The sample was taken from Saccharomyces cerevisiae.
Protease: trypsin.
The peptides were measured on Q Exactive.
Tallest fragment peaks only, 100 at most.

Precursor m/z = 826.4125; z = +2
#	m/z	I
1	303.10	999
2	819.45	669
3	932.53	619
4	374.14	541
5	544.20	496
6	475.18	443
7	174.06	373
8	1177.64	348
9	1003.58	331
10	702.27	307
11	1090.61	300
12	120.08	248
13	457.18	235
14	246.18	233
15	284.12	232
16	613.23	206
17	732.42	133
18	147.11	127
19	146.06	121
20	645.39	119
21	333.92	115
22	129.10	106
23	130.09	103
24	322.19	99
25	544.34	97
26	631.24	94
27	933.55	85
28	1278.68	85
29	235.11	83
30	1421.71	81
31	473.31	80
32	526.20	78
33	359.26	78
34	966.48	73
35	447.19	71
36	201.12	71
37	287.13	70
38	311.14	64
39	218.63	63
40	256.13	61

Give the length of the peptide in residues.
Its length is 16 residues.

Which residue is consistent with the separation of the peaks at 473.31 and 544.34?
The step is 71.03; alanine (A) has residue mass 71.04 and matches it.

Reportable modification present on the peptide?
Yes, specifically acetylation on the N-terminus.

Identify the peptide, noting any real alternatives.
[Acetyl]-MEATSSALSSTANLVK
Estimated confidence: almost certain, 99%

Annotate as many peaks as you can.
129.10 = y1-H2O, 130.09 = y1-NH3, 146.06 = a1, 147.11 = y1, 174.06 = b1, 201.12 = internal LS, 246.18 = y2, 287.13 = internal TAN, 303.10 = b2, 359.26 = y3, 374.14 = b3, 447.19 = a4, 457.18 = b4-H2O, 473.31 = y4, 475.18 = b4, 544.20 = b5-H2O, 544.34 = y5, 631.24 = b6-H2O, 645.39 = y6, 702.27 = b7-H2O, 732.42 = y7, 819.45 = y8, 932.53 = y9, 1003.58 = y10, 1090.61 = y11, 1177.64 = y12, 1278.68 = y13